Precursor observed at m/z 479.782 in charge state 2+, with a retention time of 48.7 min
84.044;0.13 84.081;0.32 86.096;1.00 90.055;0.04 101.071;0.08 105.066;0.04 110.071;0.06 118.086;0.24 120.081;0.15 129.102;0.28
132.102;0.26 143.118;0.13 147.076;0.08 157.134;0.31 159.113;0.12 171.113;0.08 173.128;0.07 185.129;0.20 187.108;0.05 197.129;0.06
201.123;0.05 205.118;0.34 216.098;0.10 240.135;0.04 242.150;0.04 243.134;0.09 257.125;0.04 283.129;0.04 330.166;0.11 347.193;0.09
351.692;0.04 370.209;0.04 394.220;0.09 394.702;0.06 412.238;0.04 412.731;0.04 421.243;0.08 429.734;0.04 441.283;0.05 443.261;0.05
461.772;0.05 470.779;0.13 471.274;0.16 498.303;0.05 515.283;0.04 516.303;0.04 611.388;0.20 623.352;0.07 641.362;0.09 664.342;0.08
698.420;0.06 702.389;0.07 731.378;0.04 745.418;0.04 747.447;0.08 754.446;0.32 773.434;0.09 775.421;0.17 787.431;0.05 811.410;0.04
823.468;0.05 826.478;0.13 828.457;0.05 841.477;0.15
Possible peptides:
1) KKEGPTLSV (45%)
2) KLNSPTLSV (30%)
Another sequence also explains some of the peaks.
Precursor neutral mass: 957.549 Da
Matched peaks, taking the likeliest candidate:
84.044,E-H2O immonium
84.081,K-NH3 immonium
86.096,L/I immonium
118.086,y1
187.108,y2-H2O
205.118,y2
412.238,b8-H2O 2+
412.731,b8-NH3 2+
421.243,b8 2+
443.261,b4
470.779,prec-H2O 2+
471.274,prec-NH3 2+
516.303,y5
623.352,b6-H2O
641.362,b6
754.446,b7
823.468,b8-H2O
841.477,b8
Likely interfering peptide: KLAQGISQL (2+, m/z 479.29): y1 132.102, y3 347.193, b4 441.283, b5 498.303, b6 611.388, b7 698.420, b8 826.478

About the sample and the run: Organism(s): Homo sapiens. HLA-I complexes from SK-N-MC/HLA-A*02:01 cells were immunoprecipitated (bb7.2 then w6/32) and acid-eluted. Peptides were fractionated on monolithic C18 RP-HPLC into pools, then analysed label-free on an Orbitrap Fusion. Experimental condition: run type: fraction series; strain: SK-N-MC expressing HLA-A*02:01; material: cells; health: Ewing sarcoma; treatment: interferon gamma; dose: 100 IU/mL; time: 24 h; extract: HLA class I peptides (bb7.2 immunoprecipitation); fraction: 7. These peptides were analyzed without prior protease digestion. Measured on Orbitrap Fusion (HCD).